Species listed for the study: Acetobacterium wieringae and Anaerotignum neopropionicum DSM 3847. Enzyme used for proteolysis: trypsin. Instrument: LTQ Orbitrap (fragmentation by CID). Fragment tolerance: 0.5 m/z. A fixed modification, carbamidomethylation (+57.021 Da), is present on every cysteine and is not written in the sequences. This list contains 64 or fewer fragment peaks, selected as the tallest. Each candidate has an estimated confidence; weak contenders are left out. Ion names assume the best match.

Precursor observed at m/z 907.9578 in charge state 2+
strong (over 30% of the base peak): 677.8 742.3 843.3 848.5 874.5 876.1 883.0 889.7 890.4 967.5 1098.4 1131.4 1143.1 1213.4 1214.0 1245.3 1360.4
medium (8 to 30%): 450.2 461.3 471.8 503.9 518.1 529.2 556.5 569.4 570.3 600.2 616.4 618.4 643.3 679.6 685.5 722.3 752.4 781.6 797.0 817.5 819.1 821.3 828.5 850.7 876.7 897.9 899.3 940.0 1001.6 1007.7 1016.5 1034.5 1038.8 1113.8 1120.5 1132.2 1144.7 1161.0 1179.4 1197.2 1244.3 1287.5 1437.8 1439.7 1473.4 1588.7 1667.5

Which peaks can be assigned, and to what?
618.4 [y6], 781.6 [y7], 967.5 [y9], 1098.4 [y10], 1213.4 [y11], 1360.4 [y12], 1588.7 [y14], 848.5 [b7], 1034.5 [b9], 529.2 [y5-H2O], 1016.5 [b9-H2O], 1179.4 [b10-H2O]

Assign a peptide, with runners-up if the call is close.
* LLDIFDMGEYADTLAK, 0.90

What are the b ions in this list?
b7 and b9.